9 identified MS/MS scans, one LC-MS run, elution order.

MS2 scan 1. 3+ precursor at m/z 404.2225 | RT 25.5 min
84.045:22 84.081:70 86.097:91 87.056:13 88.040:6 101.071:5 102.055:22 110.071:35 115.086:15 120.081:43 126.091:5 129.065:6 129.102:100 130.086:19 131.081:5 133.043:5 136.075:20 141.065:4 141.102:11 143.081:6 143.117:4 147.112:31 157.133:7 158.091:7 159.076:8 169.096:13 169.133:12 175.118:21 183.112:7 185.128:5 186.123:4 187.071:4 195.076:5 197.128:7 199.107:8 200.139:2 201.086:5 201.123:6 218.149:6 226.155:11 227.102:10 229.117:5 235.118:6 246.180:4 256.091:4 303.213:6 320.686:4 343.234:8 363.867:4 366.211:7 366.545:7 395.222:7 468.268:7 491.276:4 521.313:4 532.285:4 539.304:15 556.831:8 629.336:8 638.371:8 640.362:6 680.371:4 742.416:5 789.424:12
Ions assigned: 147.112 y1 | 395.222 y3 | 532.285 y4 | 629.336 y5 | 366.211 y9+++ | 129.102 y1-H2O | 130.086 y1-NH3 | 491.276 y8-H2O++ | 195.076 b2-NH3 | 87.056 a1 | 84.045 Imm-E-H2O | 84.081 Imm-K-NH3 | 86.097 Imm-L/I | 102.055 Imm-E | 110.071 Imm-H | 120.081 Imm-F | 366.545 y9+++ isotope
Candidates, best first:
1. NPELKPHTFK - 0.90
Formula: C56H87N15O15 | Precursor mass error: -4.1 ppm | Share of listed intensity explained: 59% | Bond coverage: 5 of 9

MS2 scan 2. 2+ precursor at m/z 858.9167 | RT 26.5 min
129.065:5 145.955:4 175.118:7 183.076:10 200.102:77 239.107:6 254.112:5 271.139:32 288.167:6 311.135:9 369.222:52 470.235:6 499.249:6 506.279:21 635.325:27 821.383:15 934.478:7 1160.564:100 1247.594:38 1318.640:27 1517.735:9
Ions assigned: 175.118 y1 | 369.222 y3 | 506.279 y4 | 635.325 y5 | 821.383 y7 | 934.478 y8 | 1160.564 y10 | 1247.594 y11 | 1318.640 y12 | 1517.735 y14 | 200.102 b2 | 271.139 b3 | 470.235 b5 | 183.076 b2-NH3 | 254.112 b3-NH3
Candidates, best first:
1. AQAQASPEIADEHPPR - 0.99
Formula: C72H113N23O26 | Precursor mass error: -2.2 ppm | Share of listed intensity explained: 92% | Bond coverage: 11 of 15

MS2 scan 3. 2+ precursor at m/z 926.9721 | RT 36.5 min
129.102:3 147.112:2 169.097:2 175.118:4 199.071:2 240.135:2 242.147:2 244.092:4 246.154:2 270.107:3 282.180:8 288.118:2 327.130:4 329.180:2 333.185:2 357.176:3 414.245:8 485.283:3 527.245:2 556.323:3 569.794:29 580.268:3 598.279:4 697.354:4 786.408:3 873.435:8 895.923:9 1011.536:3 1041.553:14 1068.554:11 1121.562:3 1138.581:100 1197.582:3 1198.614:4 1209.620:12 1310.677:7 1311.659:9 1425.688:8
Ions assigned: 175.118 y1 | 246.154 y2 | 414.245 y4 | 485.283 y5 | 556.323 y6 | 786.408 y8 | 873.435 y9 | 1138.581 y12 | 569.794 y12++ | 1209.620 y13 | 1310.677 y14 | 1425.688 y15 | 1121.562 y12-NH3 | 169.097 b2-H2O | 282.180 b3-H2O | 697.354 b7-H2O | 240.135 int AAP | 242.147 int LQ | 244.092 int QD | 270.107 int DTA-H2O | 288.118 int DTA | 329.180 int SLQ | 357.176 int LQD
Candidates, best first:
1. VSLQDTAPPASTEAAPAAR - 0.99
Formula: C78H129N23O29 | Precursor mass error: -1.6 ppm | Share of listed intensity explained: 75% | Bond coverage: 11 of 18

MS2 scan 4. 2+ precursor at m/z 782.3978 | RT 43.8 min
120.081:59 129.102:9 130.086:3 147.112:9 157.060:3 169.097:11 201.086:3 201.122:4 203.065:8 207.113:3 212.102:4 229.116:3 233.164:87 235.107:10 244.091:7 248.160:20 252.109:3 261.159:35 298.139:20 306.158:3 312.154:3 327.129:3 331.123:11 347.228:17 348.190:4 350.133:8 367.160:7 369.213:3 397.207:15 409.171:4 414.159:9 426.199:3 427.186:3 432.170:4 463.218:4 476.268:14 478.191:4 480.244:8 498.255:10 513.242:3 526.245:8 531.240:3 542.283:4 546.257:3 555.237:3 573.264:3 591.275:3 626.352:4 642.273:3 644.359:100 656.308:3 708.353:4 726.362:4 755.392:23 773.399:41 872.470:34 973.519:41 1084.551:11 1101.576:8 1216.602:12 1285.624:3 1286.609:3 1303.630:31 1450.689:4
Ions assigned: 147.112 y1 | 248.160 y2 | 347.228 y3 | 476.268 y4 | 644.359 y6 | 773.399 y7 | 872.470 y8 | 973.519 y9 | 1101.576 y10 | 1216.602 y11 | 1303.630 y12 | 1450.689 y13 | 261.159 b2 | 348.190 b3 | 463.218 b4 | 591.275 b5 | 129.102 y1-H2O | 130.086 y1-NH3 | 626.352 y6-H2O | 755.392 y7-H2O | 1084.551 y10-NH3 | 542.283 y10-H2O++ | 1285.624 y12-H2O | 1286.609 y12-NH3 | 573.264 b5-H2O | 233.164 a2 | 169.097 int PA | 201.086 int AE | 201.122 int TV | 203.065 int SD | 207.113 int FS-CO | 229.116 int VE | 235.107 int FS | 244.091 int DQ | 298.139 int EPA | 331.123 int SDQ | 350.133 int FSD | 397.207 int VEPA | 432.170 int SDQT | 478.191 int FSDQ | 498.255 int PAEVT | 120.081 Imm-F
Candidates, best first:
1. IFSDQTVEPAEVTK - 0.99
Formula: C69H110N16O25 | Precursor mass error: -1.1 ppm | Share of listed intensity explained: 89% | Bond coverage: 12 of 13

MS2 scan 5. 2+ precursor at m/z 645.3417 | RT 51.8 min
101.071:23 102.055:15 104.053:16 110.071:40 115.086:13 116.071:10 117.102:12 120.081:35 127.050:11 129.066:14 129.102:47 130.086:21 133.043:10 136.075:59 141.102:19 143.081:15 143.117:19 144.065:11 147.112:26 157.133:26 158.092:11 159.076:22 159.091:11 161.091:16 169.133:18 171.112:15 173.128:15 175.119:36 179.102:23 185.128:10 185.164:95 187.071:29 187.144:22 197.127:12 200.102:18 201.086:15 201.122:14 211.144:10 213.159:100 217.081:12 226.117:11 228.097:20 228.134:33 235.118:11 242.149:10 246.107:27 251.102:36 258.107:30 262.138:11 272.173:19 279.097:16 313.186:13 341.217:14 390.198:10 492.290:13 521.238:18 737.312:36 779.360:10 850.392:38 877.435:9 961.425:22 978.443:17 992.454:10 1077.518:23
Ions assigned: 147.112 y1 | 262.138 y2 | 390.198 y3 | 521.238 y4 | 737.312 y6 | 850.392 y7 | 978.443 y8 | 1077.518 y9 | 213.159 b2 | 129.102 y1-H2O | 130.086 y1-NH3 | 961.425 y8-NH3 | 185.164 a2 | 341.217 int LVQ | 101.071 Imm-Q | 102.055 Imm-E | 104.053 Imm-M
Candidates, best first:
1. VLVQLSEMQDK - 0.99
Formula: C55H96N14O19S | Precursor mass error: -0.7 ppm | Share of listed intensity explained: 38% | Bond coverage: 8 of 10

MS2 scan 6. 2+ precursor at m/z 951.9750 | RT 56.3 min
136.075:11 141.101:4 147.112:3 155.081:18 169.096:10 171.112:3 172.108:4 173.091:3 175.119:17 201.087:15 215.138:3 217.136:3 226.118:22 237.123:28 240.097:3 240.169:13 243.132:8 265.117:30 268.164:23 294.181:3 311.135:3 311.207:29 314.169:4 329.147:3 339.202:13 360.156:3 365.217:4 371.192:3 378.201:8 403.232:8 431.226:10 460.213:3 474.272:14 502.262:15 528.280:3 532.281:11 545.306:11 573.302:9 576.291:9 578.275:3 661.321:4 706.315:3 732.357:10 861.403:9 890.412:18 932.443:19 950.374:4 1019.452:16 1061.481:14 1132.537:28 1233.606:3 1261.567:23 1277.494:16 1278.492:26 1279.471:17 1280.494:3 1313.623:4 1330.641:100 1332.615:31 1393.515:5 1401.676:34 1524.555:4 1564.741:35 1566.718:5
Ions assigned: 175.119 y1 | 576.291 y4 | 890.412 y7 | 1019.452 y8 | 1132.537 y9 | 1330.641 y11 | 1401.676 y12 | 1564.741 y13 | 169.096 b2 | 226.118 b3 | 339.202 b4 | 502.262 b5 | 573.302 b6 | 1313.623 y11-NH3 | 141.101 a2 | 311.207 a4 | 474.272 a5 | 545.306 a6 | 155.081 int PG | 171.112 int GI | 215.138 int TI | 243.132 int IE | 268.164 int PGI | 431.226 int PGIY | 136.075 Imm-Y
Candidates, best first:
1. APGIYAPTIEGQEQC[Carbamidomethyl]IR - 0.99
Formula: C82H131N23O27S | Precursor mass error: +2.6 ppm | Share of listed intensity explained: 56% | Bond coverage: 10 of 16

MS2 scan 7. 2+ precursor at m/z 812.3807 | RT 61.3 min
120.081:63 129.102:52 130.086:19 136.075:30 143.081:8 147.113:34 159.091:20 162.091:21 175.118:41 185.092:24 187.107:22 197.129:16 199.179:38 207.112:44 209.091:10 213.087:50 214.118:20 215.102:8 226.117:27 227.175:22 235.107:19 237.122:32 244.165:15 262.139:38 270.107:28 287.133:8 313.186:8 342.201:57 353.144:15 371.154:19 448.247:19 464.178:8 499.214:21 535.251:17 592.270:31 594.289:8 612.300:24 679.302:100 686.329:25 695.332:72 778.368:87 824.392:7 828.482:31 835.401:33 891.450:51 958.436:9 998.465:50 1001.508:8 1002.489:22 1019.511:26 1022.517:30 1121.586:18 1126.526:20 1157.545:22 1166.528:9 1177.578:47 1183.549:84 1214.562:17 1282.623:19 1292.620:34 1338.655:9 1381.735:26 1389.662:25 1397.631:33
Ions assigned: 147.113 y1 | 262.139 y2 | 535.251 y4 | 592.270 y5 | 679.302 y6 | 778.368 y7 | 891.450 y8 | 1019.511 y9 | 1177.578 y11 | 1292.620 y12 | 1389.662 y13 | 695.332 y13++ | 235.107 b2 | 129.102 y1-H2O | 130.086 y1-NH3 | 1001.508 y9-H2O | 1002.489 y9-NH3 | 686.329 y13-H2O++ | 207.112 a2 | 185.092 int SP | 187.107 int VS | 213.087 int PD | 270.107 int PDG | 287.133 int GTQ | 371.154 int PDGT | 499.214 int PDGTQ | 612.300 int PDGTQI | 120.081 Imm-F | 159.091 Imm-W
Candidates, best first:
1. FSPDGTQIVSGSWDK - 0.90
Formula: C72H106N18O25 | Precursor mass error: -6.6 ppm | Share of listed intensity explained: 56% | Bond coverage: 11 of 14

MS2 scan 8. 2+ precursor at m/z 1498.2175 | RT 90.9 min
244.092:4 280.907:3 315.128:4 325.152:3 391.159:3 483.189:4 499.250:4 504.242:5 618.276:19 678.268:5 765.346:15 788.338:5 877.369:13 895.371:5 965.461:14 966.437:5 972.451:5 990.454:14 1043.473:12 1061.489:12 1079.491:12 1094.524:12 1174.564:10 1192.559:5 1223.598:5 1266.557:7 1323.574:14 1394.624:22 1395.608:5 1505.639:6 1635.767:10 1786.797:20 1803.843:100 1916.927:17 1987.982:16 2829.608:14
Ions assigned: 504.242 y4 | 618.276 y5 | 765.346 y6 | 965.461 y8 | 1094.524 y9 | 1266.557 y11 | 1323.574 y12 | 1394.624 y13 | 1635.767 y15 | 1803.843 y17 | 1916.927 y18 | 1987.982 y19 | 895.371 b9 | 1079.491 b11 | 1505.639 y14-NH3 | 1786.797 y17-NH3 | 678.268 b7-H2O | 877.369 b9-H2O | 990.454 b10-H2O | 1061.489 b11-H2O | 1174.564 b12-H2O | 244.092 int DQ | 315.128 int DQA | 391.159 int FNE
Candidates, best first:
1. GTTTGYDQAIALPALQAGGDESLFNENNK - 0.90
Formula: C128H199N35O48 | Precursor mass error: -0.1 ppm | Share of listed intensity explained: 84% | Bond coverage: 13 of 28

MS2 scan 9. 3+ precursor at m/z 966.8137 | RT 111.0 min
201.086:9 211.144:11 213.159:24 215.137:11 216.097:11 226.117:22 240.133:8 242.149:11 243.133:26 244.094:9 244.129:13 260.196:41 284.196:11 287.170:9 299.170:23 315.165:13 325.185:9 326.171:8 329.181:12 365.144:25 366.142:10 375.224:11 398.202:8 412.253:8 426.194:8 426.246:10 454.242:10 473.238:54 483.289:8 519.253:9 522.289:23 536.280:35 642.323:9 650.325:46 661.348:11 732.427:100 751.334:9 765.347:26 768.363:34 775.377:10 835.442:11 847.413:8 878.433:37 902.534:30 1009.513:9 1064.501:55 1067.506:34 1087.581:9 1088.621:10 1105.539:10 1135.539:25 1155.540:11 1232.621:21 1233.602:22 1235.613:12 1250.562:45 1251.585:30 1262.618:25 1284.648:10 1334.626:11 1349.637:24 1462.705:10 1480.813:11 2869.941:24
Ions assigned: 536.280 y4 | 650.325 y5 | 765.347 y6 | 878.433 y7 | 1064.501 y9 | 1135.539 y10 | 1250.562 y11 | 1349.637 y12 | 1462.705 y13 | 299.170 b3 | 412.253 b4 | 483.289 b5 | 519.253 y4-NH3 | 1232.621 b12-H2O | 1233.602 b12-NH3 | 240.133 int APA | 284.196 int GLI | 426.194 int PAQE
Candidates, best first:
1. QGLIAPAQELNDWLVDAGELDNPYTR - 0.90
Formula: C128H196N34O43 | Precursor mass error: -0.1 ppm | Share of listed intensity explained: 34% | Bond coverage: 12 of 25

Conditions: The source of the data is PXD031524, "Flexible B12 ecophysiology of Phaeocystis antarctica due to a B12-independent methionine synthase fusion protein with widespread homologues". Material from Phaeocystis antarctica was analysed. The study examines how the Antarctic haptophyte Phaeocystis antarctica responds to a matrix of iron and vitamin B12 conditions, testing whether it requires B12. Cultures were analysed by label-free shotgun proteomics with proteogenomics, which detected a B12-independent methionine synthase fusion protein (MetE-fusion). Tryptic digests of culture proteins; trap and C18 reverse-phase nano-LC (140 min gradient) on a Q Exactive Orbitrap, data-dependent top-10 MS2, label-free. The proteins underwent trypsin digestion. The mass spectrometer was Q Exactive.